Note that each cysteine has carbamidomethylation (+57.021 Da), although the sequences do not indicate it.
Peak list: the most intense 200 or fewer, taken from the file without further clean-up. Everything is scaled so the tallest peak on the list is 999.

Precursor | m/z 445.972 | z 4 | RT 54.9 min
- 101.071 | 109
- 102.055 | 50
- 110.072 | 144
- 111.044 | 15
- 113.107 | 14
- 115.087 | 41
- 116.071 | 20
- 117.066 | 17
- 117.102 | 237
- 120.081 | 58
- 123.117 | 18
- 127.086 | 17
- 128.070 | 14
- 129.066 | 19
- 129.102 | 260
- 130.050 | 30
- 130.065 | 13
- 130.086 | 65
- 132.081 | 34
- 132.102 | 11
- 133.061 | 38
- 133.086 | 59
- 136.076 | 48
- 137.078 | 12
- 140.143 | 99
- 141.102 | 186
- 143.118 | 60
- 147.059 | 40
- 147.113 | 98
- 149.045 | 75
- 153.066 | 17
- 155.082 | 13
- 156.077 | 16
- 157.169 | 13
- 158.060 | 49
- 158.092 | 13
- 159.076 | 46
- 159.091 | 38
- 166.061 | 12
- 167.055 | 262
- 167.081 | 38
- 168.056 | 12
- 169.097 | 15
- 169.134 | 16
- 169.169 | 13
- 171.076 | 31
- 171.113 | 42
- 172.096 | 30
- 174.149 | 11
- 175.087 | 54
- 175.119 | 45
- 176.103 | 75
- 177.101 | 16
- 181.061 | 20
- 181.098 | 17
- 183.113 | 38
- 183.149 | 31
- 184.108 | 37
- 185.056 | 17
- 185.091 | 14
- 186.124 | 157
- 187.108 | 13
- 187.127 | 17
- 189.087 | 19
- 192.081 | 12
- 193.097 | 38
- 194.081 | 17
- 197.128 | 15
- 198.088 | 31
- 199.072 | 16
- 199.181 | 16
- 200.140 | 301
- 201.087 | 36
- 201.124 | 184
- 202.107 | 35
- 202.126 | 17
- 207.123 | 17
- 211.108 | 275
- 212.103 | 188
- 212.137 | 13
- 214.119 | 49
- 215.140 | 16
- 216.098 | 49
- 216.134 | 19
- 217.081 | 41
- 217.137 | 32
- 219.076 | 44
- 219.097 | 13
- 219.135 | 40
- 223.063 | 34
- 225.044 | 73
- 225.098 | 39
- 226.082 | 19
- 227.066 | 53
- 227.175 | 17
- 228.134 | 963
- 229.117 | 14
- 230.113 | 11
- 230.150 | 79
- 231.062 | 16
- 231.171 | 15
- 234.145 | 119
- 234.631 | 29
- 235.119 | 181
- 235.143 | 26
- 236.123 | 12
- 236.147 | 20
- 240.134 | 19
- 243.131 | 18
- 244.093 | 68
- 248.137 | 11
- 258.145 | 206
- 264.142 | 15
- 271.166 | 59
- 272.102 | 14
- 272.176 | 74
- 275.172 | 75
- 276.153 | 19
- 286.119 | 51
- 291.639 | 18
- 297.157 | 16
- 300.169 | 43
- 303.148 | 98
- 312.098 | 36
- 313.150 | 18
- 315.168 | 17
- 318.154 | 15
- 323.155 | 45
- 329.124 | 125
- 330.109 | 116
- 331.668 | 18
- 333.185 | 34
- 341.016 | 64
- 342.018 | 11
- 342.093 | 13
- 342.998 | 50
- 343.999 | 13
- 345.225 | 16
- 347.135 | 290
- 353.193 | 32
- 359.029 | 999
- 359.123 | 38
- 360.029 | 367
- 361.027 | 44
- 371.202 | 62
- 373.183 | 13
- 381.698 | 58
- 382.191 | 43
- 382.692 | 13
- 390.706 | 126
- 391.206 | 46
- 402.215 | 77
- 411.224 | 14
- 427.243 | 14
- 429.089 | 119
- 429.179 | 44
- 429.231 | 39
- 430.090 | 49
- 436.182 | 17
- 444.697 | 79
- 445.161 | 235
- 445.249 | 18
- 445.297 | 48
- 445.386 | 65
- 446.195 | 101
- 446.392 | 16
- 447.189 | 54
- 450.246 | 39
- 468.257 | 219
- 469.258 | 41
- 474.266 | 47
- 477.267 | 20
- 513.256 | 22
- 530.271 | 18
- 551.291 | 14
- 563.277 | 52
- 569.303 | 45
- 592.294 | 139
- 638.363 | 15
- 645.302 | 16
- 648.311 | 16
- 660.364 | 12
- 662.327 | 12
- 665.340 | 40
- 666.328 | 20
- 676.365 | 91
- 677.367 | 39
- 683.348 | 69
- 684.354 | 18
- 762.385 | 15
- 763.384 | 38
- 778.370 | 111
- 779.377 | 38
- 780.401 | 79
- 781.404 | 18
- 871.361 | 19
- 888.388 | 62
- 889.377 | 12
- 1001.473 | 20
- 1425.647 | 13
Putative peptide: [+43.0058]-MKVQDQDLPNTPHSK (fairly confident, 90%)
Modified residues: carbamylation on the N-terminus
Intensity explained: 19%
Bond coverage: 12 of 14
Protein match: Desmocollin-1 (DSC1, Q08554)
Stretches of unproven order: M1-K2, Q6-D7
Explained peaks: 101.071 Imm-Q | 110.072 Imm-H | 129.102 y1-H2O | 130.086 y1-NH3 | 147.059 a1 | 147.113 y1 | 177.101 y3-H2O²⁺ | 193.097 b3-NH3²⁺ | 216.134 y2-H2O | 234.145 y2 | 234.631 y4²⁺ | 276.153 y5-H2O²⁺ | 286.119 b2-NH3 | 303.148 b2 | 323.155 b5²⁺ | 353.193 y3-H2O | 371.202 y3 | 381.698 y7-H2O²⁺ | 382.191 y7-NH3²⁺ | 382.692 y7-NH3²⁺+i | 390.706 y7²⁺ | 391.206 y7²⁺+i | 402.215 b3 | 436.182 b7-NH3²⁺ | 450.246 y4-H2O | 468.257 y4 | 469.258 y4+i | 530.271 b4 | 551.291 y5-H2O | 569.303 y5 | 645.302 b5 | 648.311 b11-H2O²⁺ | 665.340 y6-H2O | 666.328 y6-NH3 | 683.348 y6 | 684.354 y6+i | 762.385 y7-H2O | 780.401 y7 | 781.404 y7+i | 871.361 b7-NH3 | 888.388 b7 | 1001.473 b8

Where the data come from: This one is from Homo sapiens. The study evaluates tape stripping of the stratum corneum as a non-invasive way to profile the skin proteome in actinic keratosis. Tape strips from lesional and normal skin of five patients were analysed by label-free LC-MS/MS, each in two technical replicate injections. Sample details: material: skin stratum corneum (tape strip); clinical group: actinic keratosis lesion. Enzyme used for proteolysis: trypsin. Spectra from Q Exactive, fragmentation method HCD.